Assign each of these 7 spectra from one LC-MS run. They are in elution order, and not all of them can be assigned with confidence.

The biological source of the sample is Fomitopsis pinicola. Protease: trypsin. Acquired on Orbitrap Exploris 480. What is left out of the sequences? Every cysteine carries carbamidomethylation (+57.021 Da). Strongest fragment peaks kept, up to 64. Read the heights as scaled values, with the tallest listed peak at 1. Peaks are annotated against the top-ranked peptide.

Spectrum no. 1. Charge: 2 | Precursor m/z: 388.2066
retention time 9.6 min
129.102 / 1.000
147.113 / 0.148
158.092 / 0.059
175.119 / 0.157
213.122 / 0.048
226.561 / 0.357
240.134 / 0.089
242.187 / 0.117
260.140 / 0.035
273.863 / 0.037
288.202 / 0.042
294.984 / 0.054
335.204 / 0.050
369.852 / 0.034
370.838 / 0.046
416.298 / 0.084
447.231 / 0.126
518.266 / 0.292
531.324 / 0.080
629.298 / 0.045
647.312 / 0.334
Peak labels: y(1)+ 175.119 | y(5)+ 447.231 | y(6)+ 518.266 | y(7)+ 647.312 | y(1)-NH3+ 158.092 | y(7)-H2O+ 629.298 | b(2)-H2O+ 240.134
Best candidate: KEAGSAGR (95%)
Modifications: none; Order not shown by the fragments: G4-G7

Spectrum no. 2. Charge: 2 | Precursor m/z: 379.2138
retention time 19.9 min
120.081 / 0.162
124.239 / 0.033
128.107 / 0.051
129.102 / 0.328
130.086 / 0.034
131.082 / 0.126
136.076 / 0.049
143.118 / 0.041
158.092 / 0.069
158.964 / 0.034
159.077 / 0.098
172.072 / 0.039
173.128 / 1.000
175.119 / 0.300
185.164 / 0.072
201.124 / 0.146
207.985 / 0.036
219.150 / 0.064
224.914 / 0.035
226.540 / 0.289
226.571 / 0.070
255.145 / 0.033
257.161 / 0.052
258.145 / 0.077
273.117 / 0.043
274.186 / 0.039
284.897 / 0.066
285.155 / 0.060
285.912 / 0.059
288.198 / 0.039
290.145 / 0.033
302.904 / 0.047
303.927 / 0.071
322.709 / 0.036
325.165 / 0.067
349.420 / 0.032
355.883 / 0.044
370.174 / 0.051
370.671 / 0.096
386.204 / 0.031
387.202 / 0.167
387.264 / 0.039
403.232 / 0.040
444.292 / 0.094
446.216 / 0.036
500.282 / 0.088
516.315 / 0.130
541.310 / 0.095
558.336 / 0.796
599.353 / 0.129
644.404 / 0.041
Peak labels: y(1)+ 175.119 | y(2)+ 290.145 | y(3)+ 387.202 | y(4)+ 500.282 | y(5)+ 599.353 | b(2)+ 159.077 | b(3)+ 258.145 | y(1)-NH3+ 158.092 | y(2)-NH3+ 273.117 | y(3)-NH3+ 370.174 | a(2)+ 131.082
Best candidate: SAVLPDR (75%)

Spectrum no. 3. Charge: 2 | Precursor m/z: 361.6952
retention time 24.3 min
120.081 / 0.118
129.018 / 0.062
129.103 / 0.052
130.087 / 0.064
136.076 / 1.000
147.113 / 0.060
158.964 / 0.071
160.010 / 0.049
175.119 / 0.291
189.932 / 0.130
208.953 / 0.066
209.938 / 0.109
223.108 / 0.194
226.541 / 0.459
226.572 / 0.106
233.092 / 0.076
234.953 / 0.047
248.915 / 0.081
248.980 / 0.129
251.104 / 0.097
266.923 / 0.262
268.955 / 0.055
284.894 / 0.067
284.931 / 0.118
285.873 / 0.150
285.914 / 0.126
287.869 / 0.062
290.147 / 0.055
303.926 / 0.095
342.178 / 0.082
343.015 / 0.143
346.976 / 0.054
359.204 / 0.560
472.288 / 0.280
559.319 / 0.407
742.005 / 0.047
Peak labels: none made
Best candidate: unidentified

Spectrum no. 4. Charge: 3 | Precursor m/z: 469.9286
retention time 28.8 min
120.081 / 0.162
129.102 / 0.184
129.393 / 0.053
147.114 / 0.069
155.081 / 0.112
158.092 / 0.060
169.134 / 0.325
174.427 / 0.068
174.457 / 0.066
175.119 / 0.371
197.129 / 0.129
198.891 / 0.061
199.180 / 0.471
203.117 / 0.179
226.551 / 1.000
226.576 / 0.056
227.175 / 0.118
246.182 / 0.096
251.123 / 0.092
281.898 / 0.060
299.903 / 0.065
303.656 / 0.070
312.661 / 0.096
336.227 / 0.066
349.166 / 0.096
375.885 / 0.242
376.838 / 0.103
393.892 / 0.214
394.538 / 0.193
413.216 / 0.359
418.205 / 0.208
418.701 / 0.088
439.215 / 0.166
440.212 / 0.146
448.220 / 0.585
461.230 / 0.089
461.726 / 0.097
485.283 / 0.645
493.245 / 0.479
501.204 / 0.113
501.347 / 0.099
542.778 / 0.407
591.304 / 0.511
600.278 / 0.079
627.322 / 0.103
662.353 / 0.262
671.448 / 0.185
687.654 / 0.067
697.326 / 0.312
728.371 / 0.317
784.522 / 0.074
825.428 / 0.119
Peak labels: y(1)+ 175.119 | y(4)+ 485.283 | y(9)++ 493.245 | y(10)++ 542.778 | y(11)++ 591.304 | y(11)+++ 394.538 | b(2)+ 227.175 | y(1)-NH3+ 158.092 | y(6)-H2O+ 697.326 | y(6)-H2O++ 349.166 | a(2)+ 199.180
Best candidate: LIPVGGRDDPVNR (90%)
Modifications: none; Protein match: beta-glucosidase (FOMPIDRAFT_48442, S8E1Z4); Order not shown by the fragments: G5-D9, P10-N12

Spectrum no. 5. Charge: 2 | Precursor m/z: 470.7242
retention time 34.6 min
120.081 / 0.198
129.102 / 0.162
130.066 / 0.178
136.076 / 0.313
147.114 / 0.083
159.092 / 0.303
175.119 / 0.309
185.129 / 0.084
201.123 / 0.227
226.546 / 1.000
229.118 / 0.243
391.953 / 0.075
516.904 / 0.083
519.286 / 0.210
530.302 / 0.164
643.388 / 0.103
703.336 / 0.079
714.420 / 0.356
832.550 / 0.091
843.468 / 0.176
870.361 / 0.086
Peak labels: none made
Best candidate: unassigned

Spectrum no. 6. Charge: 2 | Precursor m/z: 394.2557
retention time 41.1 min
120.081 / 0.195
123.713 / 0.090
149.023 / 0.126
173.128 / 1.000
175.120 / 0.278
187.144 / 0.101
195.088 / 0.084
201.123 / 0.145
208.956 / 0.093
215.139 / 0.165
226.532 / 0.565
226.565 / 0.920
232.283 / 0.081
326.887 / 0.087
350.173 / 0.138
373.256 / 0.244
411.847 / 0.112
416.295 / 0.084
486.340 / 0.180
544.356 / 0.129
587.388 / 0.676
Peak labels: y(1)+ 175.120 | y(3)+ 373.256 | y(4)+ 486.340 | y(5)+ 587.388 | b(2)+ 201.123 | a(2)+ 173.128 | int(LT-CO) 187.144 | int(LT) 215.139
Best candidate: SLTLVVR (80%)

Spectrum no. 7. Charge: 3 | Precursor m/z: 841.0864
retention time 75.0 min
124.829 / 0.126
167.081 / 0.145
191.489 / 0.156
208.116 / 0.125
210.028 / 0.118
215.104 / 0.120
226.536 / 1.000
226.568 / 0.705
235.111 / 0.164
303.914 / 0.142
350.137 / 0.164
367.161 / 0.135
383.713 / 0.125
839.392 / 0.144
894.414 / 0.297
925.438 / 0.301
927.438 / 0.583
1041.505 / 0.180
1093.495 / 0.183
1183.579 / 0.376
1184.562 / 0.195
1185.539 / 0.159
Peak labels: none made
Best candidate: no peptide assigned